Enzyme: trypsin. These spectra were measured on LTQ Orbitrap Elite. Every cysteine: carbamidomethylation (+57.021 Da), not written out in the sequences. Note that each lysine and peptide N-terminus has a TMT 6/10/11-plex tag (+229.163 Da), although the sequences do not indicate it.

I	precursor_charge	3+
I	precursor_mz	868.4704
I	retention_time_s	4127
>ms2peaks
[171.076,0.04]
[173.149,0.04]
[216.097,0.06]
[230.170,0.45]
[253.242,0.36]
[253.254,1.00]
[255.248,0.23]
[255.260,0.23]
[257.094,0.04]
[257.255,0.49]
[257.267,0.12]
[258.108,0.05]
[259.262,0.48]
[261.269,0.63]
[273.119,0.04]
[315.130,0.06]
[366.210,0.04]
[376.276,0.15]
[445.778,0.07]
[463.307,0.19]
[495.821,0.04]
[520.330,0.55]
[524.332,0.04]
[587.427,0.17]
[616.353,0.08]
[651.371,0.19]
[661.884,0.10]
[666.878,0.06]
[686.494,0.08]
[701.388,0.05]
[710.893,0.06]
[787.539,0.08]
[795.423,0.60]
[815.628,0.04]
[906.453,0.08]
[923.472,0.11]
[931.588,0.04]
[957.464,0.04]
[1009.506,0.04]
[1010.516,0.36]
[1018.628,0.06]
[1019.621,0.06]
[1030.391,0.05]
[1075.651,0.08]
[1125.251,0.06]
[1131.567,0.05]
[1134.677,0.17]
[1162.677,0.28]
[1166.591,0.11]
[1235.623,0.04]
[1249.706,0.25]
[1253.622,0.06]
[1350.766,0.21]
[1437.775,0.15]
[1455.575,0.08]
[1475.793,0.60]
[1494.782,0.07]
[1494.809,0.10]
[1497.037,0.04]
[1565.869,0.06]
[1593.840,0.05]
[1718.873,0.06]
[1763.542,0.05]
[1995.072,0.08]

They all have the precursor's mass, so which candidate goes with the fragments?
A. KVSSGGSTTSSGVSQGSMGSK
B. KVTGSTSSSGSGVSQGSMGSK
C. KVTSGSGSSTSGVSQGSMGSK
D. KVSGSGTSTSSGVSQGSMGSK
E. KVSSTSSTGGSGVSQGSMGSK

Choice C, KVTSGSGSSTSGVSQGSMGSK.

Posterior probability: 0.99
Annotated peaks:
mz,ion
230.170,whole tag
273.119,int(SQG)
376.276,y(1)
463.307,y(2)
520.330,y(3)
587.427,b(1)
616.353,b(9)-18(2+)
651.371,y(4)
666.878,b(10)-18(2+)
686.494,b(2)
710.893,b(11)-17(2+)
787.539,b(3)
795.423,y(6)
906.453,y(7)-17
923.472,y(7)
931.588,b(5)
1010.516,y(8)
1018.628,b(6)
1075.651,b(7)
1162.677,b(8)
1166.591,y(10)
1235.623,y(11)-18
1249.706,b(9)
1253.622,y(11)
1350.766,b(10)
1437.775,b(11)
1494.809,b(12)